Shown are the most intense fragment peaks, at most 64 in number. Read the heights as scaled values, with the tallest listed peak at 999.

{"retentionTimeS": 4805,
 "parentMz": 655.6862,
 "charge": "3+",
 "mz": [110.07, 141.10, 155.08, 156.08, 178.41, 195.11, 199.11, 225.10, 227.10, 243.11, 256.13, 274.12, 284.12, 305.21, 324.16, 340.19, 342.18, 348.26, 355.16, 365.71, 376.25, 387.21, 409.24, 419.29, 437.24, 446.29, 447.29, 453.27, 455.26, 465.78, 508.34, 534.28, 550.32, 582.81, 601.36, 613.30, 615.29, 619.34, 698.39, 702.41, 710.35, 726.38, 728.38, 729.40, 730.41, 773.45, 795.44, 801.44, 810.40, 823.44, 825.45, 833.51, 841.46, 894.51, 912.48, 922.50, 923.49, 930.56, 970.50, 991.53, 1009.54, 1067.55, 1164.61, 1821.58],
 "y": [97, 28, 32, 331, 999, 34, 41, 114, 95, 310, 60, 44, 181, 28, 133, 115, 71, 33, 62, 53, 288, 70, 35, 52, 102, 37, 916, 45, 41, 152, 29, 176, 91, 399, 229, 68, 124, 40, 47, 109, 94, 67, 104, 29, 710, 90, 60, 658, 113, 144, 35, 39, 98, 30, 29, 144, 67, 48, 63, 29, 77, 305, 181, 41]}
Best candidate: (+304.21)-AAPGEAPPELLC(+57.02)LVSH (firm, 99%)
Modifications: a TMTpro tag on the N-terminus and carbamidomethylation on C12 | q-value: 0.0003 | From protein: Tapasin (TAPBP, O15533) | Location: 304-319 | Protein's organism: Homo sapiens | Observed mass: 1964.037 Da
Peak identities: immonium H 110.07, internal-PG 155.08, y1 156.08, internal-PP 195.11, internal-PE-CO 199.11, y2-H2O 225.10, internal-PE 227.10, y2 243.11, internal-LC(+57.02) 274.12, internal-PGE 284.12, whole tag 305.21, internal-PPE 324.16, internal-PEL 340.19, y3 342.18, a1 348.26, internal-APGE 355.16, b1 376.25, internal-LLC(+57.02) 387.21, a2 419.29, internal-PPEL 437.24, b2 447.29, internal-PELL 453.27, y4 455.26, y9²⁺ 534.28, internal-PPELL 550.32, y10²⁺ 582.81, b4 601.36, internal-PELLC(+57.02) 613.30, y5 615.29, a5 702.41, internal-PPELLC(+57.02) 710.35, internal-PELLC(+57.02)L 726.38, y6 728.38, b5 730.41, a6 773.45, b6 801.44, y7 841.46, y8 970.50, y9 1067.55, y10 1164.61

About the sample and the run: Sampled organism(s): Homo sapiens. The sample: strain: HCT116; material: cell lysate; extract: soluble fraction after 48-58 °C heat gradient; multiplexed treatments: water control, O-acetyl-ADP-ribose, ADP-ribose, nicotinamide, NAD, AMP (1 mM each). Proteolysis: trypsin. How were the spectra acquired? On Orbitrap Fusion Lumos, using HCD.